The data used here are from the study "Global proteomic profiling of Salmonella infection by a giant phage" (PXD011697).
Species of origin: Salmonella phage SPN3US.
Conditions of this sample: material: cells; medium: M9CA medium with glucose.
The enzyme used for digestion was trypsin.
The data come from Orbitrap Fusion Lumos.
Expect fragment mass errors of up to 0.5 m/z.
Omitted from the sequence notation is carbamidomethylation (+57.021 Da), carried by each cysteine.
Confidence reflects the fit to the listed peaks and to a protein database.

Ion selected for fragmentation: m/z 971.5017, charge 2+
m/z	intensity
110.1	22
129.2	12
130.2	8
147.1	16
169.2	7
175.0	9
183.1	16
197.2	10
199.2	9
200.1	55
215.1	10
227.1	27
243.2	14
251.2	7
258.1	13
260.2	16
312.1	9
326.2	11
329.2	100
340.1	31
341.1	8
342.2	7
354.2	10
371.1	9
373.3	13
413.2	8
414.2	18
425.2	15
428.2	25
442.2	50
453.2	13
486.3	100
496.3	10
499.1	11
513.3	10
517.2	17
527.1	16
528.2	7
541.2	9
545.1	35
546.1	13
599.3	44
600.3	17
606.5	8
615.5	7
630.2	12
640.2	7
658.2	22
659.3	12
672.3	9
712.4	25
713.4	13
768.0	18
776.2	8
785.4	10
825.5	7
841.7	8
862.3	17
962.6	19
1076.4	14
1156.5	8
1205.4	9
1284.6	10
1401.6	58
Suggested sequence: AQEIVPVETITCDPTLR
Est. probability: 99%
Not ruled out: none
PTMs: only the fixed ones
Calculated monoisotopic mass: 1940.9877 Da
Precursor error: +0.6 ppm
Matched intensity: 44%
Bonds covered: 9 of 16
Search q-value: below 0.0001
Source protein: Uncharacterized protein (SPN3US_0183, G5DES6)
Location: 81-97
Observed mass: 1940.989 Da
Stretches of unproven order: A1-Q2, P6-V7, T9-I10, T11-D13, P14-L16
Fragment matches: y1 175.0, b2-NH3 183.1, b2 200.1, b3-NH3 312.1, b3 329.2, y3-H2O 371.1, a4 414.2, b4-NH3 425.2, b4 442.2, y4 486.3, a5 513.3, b5 541.2, y7 862.3, precursor-H2O++ 962.6, y9 1076.4, y10 1205.4, y12 1401.6